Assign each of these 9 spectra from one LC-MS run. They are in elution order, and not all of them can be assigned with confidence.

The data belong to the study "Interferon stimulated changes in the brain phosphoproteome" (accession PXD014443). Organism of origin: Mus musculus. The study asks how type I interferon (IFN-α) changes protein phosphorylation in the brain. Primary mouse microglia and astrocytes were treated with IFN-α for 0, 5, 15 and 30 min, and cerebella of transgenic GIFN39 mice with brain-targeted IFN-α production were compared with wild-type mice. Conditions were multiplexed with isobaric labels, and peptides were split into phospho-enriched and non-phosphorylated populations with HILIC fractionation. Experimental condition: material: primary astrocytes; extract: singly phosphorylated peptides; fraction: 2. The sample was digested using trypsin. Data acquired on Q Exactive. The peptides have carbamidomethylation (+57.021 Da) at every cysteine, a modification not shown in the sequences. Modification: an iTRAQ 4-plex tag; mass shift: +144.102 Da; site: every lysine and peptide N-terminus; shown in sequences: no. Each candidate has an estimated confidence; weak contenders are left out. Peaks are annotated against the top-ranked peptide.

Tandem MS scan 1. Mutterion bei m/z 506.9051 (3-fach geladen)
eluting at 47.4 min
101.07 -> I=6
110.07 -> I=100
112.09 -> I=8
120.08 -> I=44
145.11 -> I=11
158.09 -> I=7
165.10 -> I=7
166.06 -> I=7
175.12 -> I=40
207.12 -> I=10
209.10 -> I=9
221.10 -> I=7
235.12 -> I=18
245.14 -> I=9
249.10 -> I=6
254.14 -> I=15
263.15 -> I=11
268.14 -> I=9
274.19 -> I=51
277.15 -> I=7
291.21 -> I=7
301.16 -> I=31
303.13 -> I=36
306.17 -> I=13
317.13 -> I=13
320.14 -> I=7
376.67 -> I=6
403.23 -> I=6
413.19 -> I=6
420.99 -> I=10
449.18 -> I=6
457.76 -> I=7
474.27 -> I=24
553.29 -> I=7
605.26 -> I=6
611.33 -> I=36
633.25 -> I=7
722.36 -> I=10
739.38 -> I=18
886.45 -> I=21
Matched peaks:
101.07,imm Q
110.07,imm H
112.09,imm R-NH3
120.08,imm F
145.11,whole tag
158.09,y1-NH3
175.12,y1
207.12,internal-PH-CO
209.10,internal-HA
235.12,internal-PH
268.14,b4-H3PO4++
274.19,y2
301.16,b2-H3PO4
306.17,y5++
317.13,b4++
403.23,y3
413.19,internal-HFQ
474.27,y4
605.26,a4
611.33,y5
633.25,b4
722.36,y6-NH3
739.38,y6
886.45,y7
Interpretation: SS(ph)PHFQHAEVR
Chance of being right: 65%
Also possible: S(ph)SPHFQHAEVR (35%)
Too few site-determining ions to place the modification firmly.

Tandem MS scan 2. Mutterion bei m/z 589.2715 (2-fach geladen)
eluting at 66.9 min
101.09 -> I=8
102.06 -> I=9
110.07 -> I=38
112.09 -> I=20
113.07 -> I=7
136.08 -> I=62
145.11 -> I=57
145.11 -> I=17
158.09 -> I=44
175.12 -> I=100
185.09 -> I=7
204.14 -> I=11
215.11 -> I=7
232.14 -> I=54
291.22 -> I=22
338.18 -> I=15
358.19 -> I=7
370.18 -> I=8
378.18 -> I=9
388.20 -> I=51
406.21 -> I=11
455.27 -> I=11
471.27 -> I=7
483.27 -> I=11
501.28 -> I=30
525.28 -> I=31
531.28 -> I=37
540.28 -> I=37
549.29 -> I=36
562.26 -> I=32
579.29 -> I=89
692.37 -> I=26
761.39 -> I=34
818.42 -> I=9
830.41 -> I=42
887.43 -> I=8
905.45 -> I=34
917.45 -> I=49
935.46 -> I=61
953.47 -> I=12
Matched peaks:
112.09,imm R-NH3
136.08,imm Y
145.11,whole tag
158.09,y1-NH3
175.12,y1
185.09,internal-PS
204.14,a1
215.11,y2-NH3
232.14,b1
378.18,y3-NH3
388.20,b3-H3PO4
501.28,b4-H3PO4
540.28,precursor-H3PO4++
562.26,y5-NH3
579.29,y5
692.37,y6
761.39,y7-H3PO4
905.45,b8-H3PO4
Interpretation: SSS(ph)LPSYGR
Chance of being right: 85%
Also possible: SS(ph)SLPSYGR (10%)
Too few site-determining ions to place the modification firmly.

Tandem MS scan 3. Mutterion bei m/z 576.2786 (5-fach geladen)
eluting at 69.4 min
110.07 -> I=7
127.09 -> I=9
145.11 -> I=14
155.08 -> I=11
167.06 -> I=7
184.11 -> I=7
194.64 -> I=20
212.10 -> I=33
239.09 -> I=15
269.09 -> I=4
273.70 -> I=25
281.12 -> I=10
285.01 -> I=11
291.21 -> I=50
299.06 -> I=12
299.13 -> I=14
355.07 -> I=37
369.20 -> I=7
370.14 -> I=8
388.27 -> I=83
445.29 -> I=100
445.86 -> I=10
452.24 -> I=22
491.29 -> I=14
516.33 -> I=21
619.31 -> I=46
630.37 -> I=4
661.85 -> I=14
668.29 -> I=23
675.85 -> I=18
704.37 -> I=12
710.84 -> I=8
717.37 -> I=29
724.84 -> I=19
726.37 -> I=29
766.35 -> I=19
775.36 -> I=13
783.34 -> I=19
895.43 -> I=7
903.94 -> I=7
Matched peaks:
110.07,imm H
127.09,internal-GP-CO
145.11,whole tag
155.08,internal-GP
184.11,internal-PN-CO
194.64,y2++
212.10,internal-PN
281.12,internal-PNS-H2O
291.21,y1
299.13,internal-PNS
369.20,b2
388.27,y2
445.29,y3
445.86,b10+++
452.24,b3-H3PO4
516.33,y4
619.31,b10-H3PO4++
630.37,y5
668.29,b10++
675.85,b11-H3PO4++
724.84,b11++
726.37,b12-H3PO4++
766.35,b12-H2O++
775.36,b12++
783.34,b6-H3PO4
903.94,b16-H3PO4++
Interpretation: SHT(ph)SEDARLNITPNSGATGNNAGPK
Chance of being right: 60%
Also possible: SHTS(ph)EDARLNITPNSGATGNNAGPK (35%)
Too few site-determining ions to place the modification firmly.

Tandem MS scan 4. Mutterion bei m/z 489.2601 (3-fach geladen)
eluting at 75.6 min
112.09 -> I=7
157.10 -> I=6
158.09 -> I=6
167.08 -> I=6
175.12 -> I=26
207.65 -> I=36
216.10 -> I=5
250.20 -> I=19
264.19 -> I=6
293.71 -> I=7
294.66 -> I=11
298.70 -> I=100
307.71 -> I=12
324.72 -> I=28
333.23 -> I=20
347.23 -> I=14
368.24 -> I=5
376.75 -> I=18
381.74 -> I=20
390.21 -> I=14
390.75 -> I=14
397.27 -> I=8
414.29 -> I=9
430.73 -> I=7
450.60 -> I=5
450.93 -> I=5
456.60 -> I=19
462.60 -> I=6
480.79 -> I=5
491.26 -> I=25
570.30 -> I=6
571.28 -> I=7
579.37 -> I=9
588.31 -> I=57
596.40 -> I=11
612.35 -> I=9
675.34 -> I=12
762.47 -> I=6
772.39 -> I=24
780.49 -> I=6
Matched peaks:
112.09,imm R-NH3
158.09,y1-NH3
175.12,y1
207.65,b2++
216.10,internal-SQ
264.19,b3++
294.66,y5++
298.70,b4-H3PO4++
347.23,b5-H3PO4++
390.21,y3
390.75,b6-H3PO4++
397.27,b2-NH3
414.29,b2
430.73,b6-H2O++
456.60,precursor-H3PO4+++
491.26,y4
570.30,y5-H2O
571.28,y5-NH3
588.31,y5
596.40,b4-H3PO4
675.34,y6
772.39,y7
780.49,b6-H3PO4
Interpretation: LRLS(ph)PSPTSQR
Chance of being right: 99%

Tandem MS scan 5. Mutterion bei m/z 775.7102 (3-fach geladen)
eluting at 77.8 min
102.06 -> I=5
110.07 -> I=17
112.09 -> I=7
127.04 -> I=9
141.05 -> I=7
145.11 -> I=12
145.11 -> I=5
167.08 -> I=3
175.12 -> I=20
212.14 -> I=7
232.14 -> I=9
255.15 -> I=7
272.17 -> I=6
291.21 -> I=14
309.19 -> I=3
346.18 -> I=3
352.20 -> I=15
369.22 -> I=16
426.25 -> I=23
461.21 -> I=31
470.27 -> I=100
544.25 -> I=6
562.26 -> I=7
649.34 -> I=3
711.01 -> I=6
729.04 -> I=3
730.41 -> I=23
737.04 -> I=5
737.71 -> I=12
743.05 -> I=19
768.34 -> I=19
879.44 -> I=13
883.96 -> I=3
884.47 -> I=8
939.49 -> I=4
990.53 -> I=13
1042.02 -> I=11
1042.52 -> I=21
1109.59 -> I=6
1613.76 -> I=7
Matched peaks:
110.07,imm H
112.09,imm R-NH3
145.11,whole tag
175.12,y1
232.14,b1
255.15,y2-NH3
272.17,y2
346.18,b3
352.20,y3-NH3
369.22,y3
461.21,b4
470.27,y4
544.25,b5-H2O
562.26,b5
730.41,y14++
743.05,precursor-H3PO4+++
768.34,b7-H3PO4
879.44,b17-H3PO4++
883.96,y17-H3PO4++
939.49,y9
1109.59,y11
Interpretation: SGGDTHS(ph)PPRGLGPSIDTPPR
Chance of being right: 98%

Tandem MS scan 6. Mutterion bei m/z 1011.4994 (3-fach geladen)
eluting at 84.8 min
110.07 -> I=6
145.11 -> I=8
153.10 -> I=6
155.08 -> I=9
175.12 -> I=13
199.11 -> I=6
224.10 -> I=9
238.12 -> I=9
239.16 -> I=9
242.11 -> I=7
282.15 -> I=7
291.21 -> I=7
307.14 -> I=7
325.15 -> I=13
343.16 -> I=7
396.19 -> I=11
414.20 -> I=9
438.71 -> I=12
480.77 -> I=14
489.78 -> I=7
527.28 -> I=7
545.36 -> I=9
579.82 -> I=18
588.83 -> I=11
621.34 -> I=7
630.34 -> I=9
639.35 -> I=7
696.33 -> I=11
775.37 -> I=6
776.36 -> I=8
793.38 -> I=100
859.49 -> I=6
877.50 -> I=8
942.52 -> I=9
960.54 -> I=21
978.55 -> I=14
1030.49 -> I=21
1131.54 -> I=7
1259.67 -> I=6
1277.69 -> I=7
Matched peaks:
145.11,whole tag
155.08,internal-PG
175.12,y1
199.11,internal-TP
224.10,internal-PGS-H2O
242.11,internal-PGS
282.15,internal-PPS
343.16,internal-TPGS
414.20,internal-PGSTA
438.71,y8-H3PO4++
480.77,b8-H2O++
489.78,b8++
527.28,internal-PGSTAI
545.36,b3
579.82,b10-H2O++
588.83,b10++
630.34,b11-H2O++
639.35,b11++
696.33,y6
775.37,y7-H2O
776.36,y7-NH3
793.38,y7
859.49,b7-H2O
877.50,b7
960.54,b8-H2O
978.55,b8
1030.49,y10-H3PO4
1131.54,y11-H3PO4
1259.67,b11-H2O
1277.69,b11
Interpretation: AGKSGTSTPTTPGSTAITPGT(ph)PPSYSSR
Chance of being right: 85%

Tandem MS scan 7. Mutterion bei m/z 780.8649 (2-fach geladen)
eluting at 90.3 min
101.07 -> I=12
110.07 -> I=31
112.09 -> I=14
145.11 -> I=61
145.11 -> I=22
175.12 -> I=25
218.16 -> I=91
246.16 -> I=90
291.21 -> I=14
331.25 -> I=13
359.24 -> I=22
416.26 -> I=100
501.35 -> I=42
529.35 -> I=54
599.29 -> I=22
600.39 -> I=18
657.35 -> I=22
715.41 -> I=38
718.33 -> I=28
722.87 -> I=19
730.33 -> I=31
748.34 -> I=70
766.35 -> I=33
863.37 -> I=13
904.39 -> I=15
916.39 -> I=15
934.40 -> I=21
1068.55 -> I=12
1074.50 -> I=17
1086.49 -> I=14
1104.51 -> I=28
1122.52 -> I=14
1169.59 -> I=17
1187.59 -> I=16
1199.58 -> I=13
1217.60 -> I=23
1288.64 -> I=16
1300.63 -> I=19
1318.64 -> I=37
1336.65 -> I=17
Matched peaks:
101.07,imm Q
112.09,imm R-NH3
145.11,whole tag
218.16,a1
246.16,b1
331.25,a2
359.24,b2
416.26,b3
501.35,a4
529.35,b4
600.39,b5
657.35,b12-H3PO4++
715.41,b6
748.34,y7-H3PO4
863.37,y8-H3PO4
934.40,y9-H3PO4
1104.51,y11-H3PO4
1217.60,y12-H3PO4
Interpretation: TLGLADSGQRS(ph)TM
Chance of being right: 40%
Also possible: TLGLADSGQRST(ph)M (40%); TLGLADS(ph)GQRSTM (15%)
Too few site-determining ions to place the modification firmly.

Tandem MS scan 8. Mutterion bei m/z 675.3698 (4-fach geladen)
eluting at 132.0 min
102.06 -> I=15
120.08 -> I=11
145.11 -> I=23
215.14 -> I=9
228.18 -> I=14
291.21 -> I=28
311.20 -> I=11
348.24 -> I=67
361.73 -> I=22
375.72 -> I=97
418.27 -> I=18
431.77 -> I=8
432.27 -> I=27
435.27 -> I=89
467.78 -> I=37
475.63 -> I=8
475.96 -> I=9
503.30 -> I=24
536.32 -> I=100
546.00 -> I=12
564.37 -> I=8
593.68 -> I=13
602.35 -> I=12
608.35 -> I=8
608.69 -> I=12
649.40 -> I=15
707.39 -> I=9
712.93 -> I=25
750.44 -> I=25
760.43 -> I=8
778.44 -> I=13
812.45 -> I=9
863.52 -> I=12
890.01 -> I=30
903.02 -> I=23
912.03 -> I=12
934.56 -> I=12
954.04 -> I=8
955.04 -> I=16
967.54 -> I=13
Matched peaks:
102.06,imm E
120.08,imm F
145.11,whole tag
215.14,internal-IT
291.21,y1
311.20,b3++
348.24,y2
375.72,b4++
432.27,b5++
435.27,y3
467.78,b6++
475.63,b9+++
475.96,b9+++ isotope
503.30,b7++
536.32,y4
564.37,b2
649.40,y5
712.93,b9++
750.44,b4
760.43,y6-H2O
778.44,y6
863.52,b5
912.03,b13-H3PO4++
934.56,b6
Interpretation: FKGEIAAFKTS(ph)LDEITSGK
Chance of being right: 70%
Also possible: FKGEIAAFKT(ph)SLDEITSGK (30%)
Too few site-determining ions to place the modification firmly.

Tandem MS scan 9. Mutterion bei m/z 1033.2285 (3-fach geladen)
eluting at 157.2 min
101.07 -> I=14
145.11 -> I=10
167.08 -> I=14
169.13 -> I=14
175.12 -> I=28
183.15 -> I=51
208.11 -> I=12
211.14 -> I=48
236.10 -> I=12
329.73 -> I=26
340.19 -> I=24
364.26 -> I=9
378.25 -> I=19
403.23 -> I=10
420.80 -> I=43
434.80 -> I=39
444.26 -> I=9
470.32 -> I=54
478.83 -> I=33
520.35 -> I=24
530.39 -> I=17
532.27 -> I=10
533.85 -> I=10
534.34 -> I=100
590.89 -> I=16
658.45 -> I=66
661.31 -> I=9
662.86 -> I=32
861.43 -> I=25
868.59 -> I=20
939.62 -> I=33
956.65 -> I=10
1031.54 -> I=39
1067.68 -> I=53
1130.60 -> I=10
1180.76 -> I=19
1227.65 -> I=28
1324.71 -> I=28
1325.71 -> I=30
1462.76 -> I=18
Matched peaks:
101.07,imm Q
145.11,whole tag
175.12,y1
183.15,internal-PI-CO
211.14,internal-PI
329.73,b3++
340.19,internal-PLE
378.25,b4++
403.23,y3
434.80,b5++
470.32,b6++
530.39,b2
532.27,y4
534.34,b7++
590.89,b8++
658.45,b3
661.31,y5
662.86,y12++
861.43,y7
868.59,b5
939.62,b6
1031.54,y9
1067.68,b7
1130.60,y10
1180.76,b8
1227.65,y11
1324.71,y12
1325.71,y12 isotope
Interpretation: LKQPIAQIPLESS(ph)PPVGLSIEEVER
Chance of being right: 80%
Also possible: LKQPIAQIPLES(ph)SPPVGLSIEEVER (20%)
Too few site-determining ions to place the modification firmly.